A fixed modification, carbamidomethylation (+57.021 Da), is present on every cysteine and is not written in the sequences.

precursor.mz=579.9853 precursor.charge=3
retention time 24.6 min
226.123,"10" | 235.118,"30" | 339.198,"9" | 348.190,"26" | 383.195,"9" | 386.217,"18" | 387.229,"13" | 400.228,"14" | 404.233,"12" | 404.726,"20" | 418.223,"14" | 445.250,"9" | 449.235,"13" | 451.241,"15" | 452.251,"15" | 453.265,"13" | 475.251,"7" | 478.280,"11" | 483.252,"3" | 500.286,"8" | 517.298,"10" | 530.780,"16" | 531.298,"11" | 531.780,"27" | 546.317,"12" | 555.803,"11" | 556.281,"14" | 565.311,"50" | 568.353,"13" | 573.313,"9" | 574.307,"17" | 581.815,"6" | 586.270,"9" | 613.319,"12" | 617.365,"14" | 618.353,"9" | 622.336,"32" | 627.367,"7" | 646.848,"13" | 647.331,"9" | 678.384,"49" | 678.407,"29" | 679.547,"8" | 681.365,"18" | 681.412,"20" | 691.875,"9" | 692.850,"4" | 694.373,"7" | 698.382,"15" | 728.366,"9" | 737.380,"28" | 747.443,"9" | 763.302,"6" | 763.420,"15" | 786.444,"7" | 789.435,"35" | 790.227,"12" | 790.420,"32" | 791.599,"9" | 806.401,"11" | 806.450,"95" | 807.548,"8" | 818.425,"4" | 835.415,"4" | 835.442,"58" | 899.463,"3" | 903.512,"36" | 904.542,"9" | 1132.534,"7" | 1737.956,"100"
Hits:
  ITERPTHPQLSFVGR (prob. 99%)
Modifications: none; Share of listed intensity explained: 41%; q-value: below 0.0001
Interpreted peaks: 478.280 (y4+), 565.311 (y5+), 678.384 (y6+), 806.450 (y7+), 903.512 (y8+), 452.251 (y8++), 500.286 (b4+), 698.382 (b6+), 835.442 (b7+), 418.223 (b7++), 530.780 (b9++), 789.435 (y7-NH3+), 483.252 (b4-NH3+), 681.365 (b6-NH3+), 818.425 (b7-NH3+), 622.336 (b11-NH3++), 574.307 (precursor-NH3+++), 348.190 (internal LSF)

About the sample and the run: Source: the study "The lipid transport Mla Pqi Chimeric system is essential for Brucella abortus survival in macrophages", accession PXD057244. The sample was obtained from Brucella abortus. Conditions of this sample: material: cell lysate; extract: Strep-tag affinity pull-down of MpcA (MagStrep XT beads). Digested with trypsin. Note that the instrument was timsTOF Pro.